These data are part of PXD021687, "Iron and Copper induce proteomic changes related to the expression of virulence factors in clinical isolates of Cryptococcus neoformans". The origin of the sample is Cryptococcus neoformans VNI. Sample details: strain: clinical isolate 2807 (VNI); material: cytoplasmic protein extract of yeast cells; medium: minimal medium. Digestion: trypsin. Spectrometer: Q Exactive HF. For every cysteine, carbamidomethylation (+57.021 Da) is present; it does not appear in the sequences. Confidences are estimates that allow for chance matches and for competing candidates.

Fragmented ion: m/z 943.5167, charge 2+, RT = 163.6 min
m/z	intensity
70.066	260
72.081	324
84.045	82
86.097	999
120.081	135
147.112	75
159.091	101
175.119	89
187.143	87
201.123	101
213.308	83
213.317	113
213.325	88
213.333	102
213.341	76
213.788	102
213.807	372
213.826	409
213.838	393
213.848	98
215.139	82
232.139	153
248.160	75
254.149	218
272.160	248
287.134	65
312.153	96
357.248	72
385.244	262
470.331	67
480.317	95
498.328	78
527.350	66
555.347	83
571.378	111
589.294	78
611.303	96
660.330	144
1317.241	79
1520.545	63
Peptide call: ASLLLGLDGTTAIAEDIGR (0.90)
Molecular formula: C81H140N22O29 | Theoretical neutral mass: 1885.0157 Da | Precursor mass error: +1.7 ppm | Intensity explained: 42% | Species: Cryptococcus neoformans | Neutral mass: 1885.019 Da | Stretches of unproven order: A1-L3, L7-I13, E15-I17
Peak assignments: imm E-H2O (84.045), imm L/I (86.097), y1 (175.119), y2 (232.139), b3-H2O (254.149), b3 (272.160), a4 (357.248), b4 (385.244), a5 (470.331), b5-H2O (480.317), b5 (498.328), b6 (555.347), y5 (589.294), y6 (660.330)